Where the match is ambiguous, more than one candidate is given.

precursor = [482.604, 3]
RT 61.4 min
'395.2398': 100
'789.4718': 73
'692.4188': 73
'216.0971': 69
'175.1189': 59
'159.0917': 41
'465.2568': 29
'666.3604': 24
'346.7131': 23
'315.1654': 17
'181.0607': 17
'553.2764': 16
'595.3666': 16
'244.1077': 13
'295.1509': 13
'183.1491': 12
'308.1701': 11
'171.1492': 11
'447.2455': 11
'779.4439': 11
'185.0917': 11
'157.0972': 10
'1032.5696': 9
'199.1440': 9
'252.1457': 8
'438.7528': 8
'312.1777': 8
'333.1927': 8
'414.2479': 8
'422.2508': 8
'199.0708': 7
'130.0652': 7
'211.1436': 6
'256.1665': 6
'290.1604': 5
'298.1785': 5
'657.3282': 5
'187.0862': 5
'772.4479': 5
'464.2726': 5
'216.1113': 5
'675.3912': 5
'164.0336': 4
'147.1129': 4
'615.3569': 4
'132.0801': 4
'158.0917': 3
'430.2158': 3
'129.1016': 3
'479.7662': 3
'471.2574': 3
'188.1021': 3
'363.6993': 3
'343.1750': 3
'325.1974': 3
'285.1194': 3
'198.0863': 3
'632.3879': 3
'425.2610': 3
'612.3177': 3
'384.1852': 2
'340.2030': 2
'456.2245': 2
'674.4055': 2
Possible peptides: {"SQVVGWPPIGLHR": 0.99}
PTMs: none; Calculated mass: 1444.7939 Da; Matched intensity: 78%; Precursor neutral mass: 1444.790 Da; Peptide ends: one end was not made by the enzyme
Peak annotations: y1 = 175.1189; y2 = 312.1777; y3 = 425.2610; y5 = 595.3666; y6 = 692.4188; y6++ = 346.7131; y7 = 789.4718; y7++ = 395.2398; y9 = 1032.5696; b2 = 216.0971; b3 = 315.1654; b5 = 471.2574; b6 = 657.3282; y1-NH3 = 158.0917; y2-NH3 = 295.1509; y4-H2O = 464.2726; y4-NH3 = 465.2568; y6-NH3 = 675.3912; y7-NH3 = 772.4479; y8-NH3++ = 479.7662; b2-H2O = 198.0863; b2-NH3 = 199.0708; a2 = 188.1021; internal-VG-CO = 129.1016; internal-VG = 157.0972; internal-VV-CO = 171.1492; internal-PI-CO = 183.1491; internal-VV = 199.1440; internal-PI = 211.1436; internal-GW-CO = 216.1113; internal-GW = 244.1077; internal-VVG = 256.1665; internal-GLH = 308.1701; internal-VGW = 343.1750; internal-PPIGLH = 615.3569; imm. W = 159.0917

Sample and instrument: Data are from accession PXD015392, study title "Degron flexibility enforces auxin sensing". Sampled organism(s): Arabidopsis thaliana. The proteins were cleaved with trypsin. Data acquired on Q Exactive Plus.